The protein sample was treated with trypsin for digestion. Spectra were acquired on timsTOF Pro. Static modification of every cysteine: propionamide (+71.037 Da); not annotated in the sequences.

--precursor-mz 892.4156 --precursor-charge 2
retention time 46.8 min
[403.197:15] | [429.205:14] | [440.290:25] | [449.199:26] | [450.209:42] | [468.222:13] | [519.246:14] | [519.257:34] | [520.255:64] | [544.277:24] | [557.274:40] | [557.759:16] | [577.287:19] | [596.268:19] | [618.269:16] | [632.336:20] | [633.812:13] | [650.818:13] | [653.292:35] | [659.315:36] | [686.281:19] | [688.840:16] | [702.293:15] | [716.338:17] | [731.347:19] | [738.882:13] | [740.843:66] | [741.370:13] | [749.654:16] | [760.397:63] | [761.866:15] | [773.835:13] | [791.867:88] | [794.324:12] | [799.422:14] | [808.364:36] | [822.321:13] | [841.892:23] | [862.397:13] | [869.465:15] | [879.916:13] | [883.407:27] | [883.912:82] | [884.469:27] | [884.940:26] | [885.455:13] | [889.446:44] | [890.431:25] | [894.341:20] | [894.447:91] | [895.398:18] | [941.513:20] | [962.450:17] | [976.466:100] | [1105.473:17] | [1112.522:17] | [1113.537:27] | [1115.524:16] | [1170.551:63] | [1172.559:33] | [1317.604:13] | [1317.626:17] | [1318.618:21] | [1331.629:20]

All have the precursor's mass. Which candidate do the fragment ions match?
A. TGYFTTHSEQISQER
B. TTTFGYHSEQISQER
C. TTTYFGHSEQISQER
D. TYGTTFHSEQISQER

The answer is C, TTTYFGHSEQISQER. Matched b and y ions by option: 11 for A, 11 for B, 14 for C and 11 for D.

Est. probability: 99%
Annotated peaks:
519.26,y4
632.34,y5
760.40,y6
889.45,y7
976.47,y8
1113.54,y9
557.27,y9^2
1170.55,y10
1317.63,y11
659.32,y11^2
841.89,y14^2
808.36,b7
895.40,b8
740.84,b13^2
449.20,b4-18
596.27,b5-18
653.29,b6-18
883.41,p-18^2
883.91,p-17^2
1318.62,y11+i